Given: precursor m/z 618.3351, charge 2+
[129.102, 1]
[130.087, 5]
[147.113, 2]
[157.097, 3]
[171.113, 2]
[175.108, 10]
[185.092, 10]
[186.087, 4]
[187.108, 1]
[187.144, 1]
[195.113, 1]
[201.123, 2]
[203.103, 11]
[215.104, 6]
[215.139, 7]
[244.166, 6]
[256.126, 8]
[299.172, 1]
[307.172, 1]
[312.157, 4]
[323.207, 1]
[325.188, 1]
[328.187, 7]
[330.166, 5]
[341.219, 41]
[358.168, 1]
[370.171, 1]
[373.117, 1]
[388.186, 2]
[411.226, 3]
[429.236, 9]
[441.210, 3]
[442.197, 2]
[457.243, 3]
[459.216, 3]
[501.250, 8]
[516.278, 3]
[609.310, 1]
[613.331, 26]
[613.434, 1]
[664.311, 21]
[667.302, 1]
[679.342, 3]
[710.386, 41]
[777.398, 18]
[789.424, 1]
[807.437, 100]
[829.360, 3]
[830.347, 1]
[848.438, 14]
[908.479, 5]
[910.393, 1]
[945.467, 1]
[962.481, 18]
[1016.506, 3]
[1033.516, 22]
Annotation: y1-H2O+ (129.102), y1-NH3+ (130.087), y1+ (147.113), internal AN (186.087), a2+ (187.108), internal IT-CO (187.144), internal PP (195.113), b2+ (215.104), internal IT (215.139), y6++ (307.172), internal DIT-H2O (312.157), b3+ (328.187), internal DIT (330.166), internal PANS (370.171), b4-H2O+ (411.226), b4+ (429.236), y5+ (516.278), y6+ (613.331), y7+ (710.386), y8-H2O+ (789.424), y8+ (807.437), y9+ (908.479)
Leading candidate: VDITPPPPANSK, probability 99%
Mods: none
Precursor mass error: -0.1 ppm
Intensity explained: 51%
Backbone bonds with an ion: 7 of 11
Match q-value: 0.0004

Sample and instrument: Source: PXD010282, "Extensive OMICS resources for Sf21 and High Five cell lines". Species in the dataset: Spodoptera frugiperda and Trichoplusia ni. Experimental condition: strain: High Five; material: cells; extract: tryptic peptides, high pH reversed-phase prefractionated; method: MaxQuant Andromeda peak list, HCD FTMS. The proteins had been digested by trypsin. Charge deconvolution was applied to those fragments whose charge was readable.